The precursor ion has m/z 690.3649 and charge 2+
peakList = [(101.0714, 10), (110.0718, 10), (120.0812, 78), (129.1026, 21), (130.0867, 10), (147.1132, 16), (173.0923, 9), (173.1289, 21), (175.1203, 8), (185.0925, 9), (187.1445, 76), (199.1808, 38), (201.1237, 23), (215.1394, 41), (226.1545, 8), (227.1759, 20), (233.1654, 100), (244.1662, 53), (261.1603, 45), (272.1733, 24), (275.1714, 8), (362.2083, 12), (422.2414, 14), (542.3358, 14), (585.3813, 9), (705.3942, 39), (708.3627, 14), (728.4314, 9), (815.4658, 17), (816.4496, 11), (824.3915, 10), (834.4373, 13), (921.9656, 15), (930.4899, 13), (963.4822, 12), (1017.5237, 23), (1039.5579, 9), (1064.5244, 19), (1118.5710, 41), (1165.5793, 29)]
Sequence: TLTTEEPSVFQK, probability 90%
Matched intensity: 41%; Observed mass: 1378.715 Da
Ions assigned: Imm-Q at 101.0714; Imm-F at 120.0812; y1-H2O at 129.1026; y1-NH3 at 130.0867; y1 at 147.1132; a2 at 187.1445; b2 at 215.1394; y2 at 275.1714; y3 at 422.2414; y6 at 705.3942; y7 at 834.4373; y8 at 963.4822; y9 at 1064.5244; y10 at 1165.5793
Probable co-eluting peptide: FLTSDSSVAQVPK, charge 2, m/z 689.86; its peaks: y2 at 244.1662; b2 at 261.1603; b3 at 362.2083; y7 at 728.4314; y8 at 815.4658; y9 at 930.4899; y10 at 1017.5237; y11 at 1118.5710

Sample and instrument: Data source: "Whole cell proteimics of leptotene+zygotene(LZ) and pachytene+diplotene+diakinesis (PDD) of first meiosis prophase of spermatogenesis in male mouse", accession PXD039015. Sample: Mus musculus. The enzyme used for digestion was trypsin. Instrument used: Q Exactive Plus. Fragmentation used: HCD.